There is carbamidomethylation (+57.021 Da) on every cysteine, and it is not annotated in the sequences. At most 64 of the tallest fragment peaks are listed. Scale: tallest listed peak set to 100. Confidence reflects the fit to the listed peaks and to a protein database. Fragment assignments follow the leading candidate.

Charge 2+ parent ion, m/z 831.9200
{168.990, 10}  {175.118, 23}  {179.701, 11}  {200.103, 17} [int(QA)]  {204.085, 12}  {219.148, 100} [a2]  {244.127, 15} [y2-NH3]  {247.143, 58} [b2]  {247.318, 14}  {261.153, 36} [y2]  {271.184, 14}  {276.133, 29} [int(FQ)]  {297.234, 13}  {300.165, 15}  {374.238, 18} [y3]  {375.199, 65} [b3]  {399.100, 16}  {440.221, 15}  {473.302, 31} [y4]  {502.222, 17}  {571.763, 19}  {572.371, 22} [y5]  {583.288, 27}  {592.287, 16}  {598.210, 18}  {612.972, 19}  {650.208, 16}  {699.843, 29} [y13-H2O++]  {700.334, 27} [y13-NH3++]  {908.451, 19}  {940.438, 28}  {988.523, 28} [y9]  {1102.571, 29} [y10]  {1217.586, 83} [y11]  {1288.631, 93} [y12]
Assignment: VFQAN[Deamidated]NDATEVVLNK, very likely, 90% / VFQANN[Deamidated]DATEVVLNK, long shot, 5%
Positional isomers that this scan does not fully resolve.
PTMs: deamidation on N5
Monoisotopic mass: 1661.8261 Da
Precursor error: -0.4 ppm
Protein: Neuropilin-2 (NRP2, O60462)
Residues: 383-397
Observed mass: 1661.825 Da
Residues whose order the peaks leave open: V1-F2, D7-E10, N14-K15

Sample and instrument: The sample was obtained from Homo sapiens. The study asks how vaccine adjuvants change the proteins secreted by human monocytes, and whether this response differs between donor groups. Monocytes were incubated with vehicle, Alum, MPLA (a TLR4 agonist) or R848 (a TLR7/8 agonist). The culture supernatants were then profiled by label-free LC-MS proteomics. Recorded for this sample: material: monocyte culture supernatant (secretome); method: SDS-PAGE in-gel digest, nanoLC-MS/MS Q Exactive HCD, label-free. The sample was digested using trypsin. The method of fragmentation was HCD.